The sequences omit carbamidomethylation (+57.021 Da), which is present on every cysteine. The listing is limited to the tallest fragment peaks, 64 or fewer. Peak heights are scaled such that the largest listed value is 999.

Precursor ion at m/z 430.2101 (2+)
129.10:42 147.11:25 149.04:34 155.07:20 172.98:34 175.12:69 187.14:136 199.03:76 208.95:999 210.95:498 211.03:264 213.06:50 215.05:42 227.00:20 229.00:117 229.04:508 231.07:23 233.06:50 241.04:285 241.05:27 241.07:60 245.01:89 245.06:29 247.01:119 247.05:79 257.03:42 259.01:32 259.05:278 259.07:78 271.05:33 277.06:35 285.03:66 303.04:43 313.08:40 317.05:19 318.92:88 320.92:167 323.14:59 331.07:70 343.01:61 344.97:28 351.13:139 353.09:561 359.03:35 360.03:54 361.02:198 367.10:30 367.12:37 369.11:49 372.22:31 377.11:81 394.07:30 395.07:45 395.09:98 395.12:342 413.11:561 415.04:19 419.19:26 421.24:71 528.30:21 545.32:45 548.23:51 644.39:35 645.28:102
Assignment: TIPEEDR
Certainty: 0.50
Measured neutral mass: 858.406 Da
Peak identities: [(175.12, "y1"), (187.14, "a2"), (323.14, "y5++"), (419.19, "y3"), (548.23, "y4"), (645.28, "y5")]

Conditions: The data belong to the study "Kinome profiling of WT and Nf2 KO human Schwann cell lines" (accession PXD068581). organism=Homo sapiens. The sample: strain: hTERT ipn02.3 2lambda Schwann cell line; material: cultured Schwann cells; genotype: NF2 knockout; clone: NF2 knockout clone 3; medium: DMEM with 10% fetal bovine serum; extract: multiplexed kinase inhibitor bead (MIB) enrichment. Digestion was done with trypsin. The spectra come from Q Exactive HF, and fragmentation was by HCD.